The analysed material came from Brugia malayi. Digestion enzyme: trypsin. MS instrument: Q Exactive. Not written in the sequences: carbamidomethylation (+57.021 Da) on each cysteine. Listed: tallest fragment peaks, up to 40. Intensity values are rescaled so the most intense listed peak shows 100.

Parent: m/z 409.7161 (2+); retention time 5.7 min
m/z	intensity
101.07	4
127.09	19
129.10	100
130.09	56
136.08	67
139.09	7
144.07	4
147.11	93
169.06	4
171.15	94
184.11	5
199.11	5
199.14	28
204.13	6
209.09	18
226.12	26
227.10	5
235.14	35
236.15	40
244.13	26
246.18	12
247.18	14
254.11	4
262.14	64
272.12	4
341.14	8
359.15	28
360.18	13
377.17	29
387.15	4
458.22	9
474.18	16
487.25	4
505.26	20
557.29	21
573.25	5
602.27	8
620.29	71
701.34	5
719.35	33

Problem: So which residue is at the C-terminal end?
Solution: The residue is lysine (K).

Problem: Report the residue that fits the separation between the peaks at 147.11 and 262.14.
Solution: The gap comes to 115.03. The residue that fits is aspartate (D), residue mass 115.03.

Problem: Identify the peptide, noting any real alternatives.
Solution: {"VVDKDDK": "99%"}

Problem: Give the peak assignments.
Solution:
129.10 → y1-H2O
130.09 → y1-NH3
147.11 → y1
171.15 → a2
199.14 → b2
244.13 → y2-H2O
262.14 → y2
359.15 → y3-H2O
360.18 → y6++
377.17 → y3
458.22 → int(VDKD)
474.18 → int(DKDD)
487.25 → y4-H2O
505.26 → y4
557.29 → b5
602.27 → y5-H2O
620.29 → y5
701.34 → y6-H2O
719.35 → y6

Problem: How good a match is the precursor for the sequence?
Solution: Theoretical m/z = 409.7164, thus error = -0.6 ppm.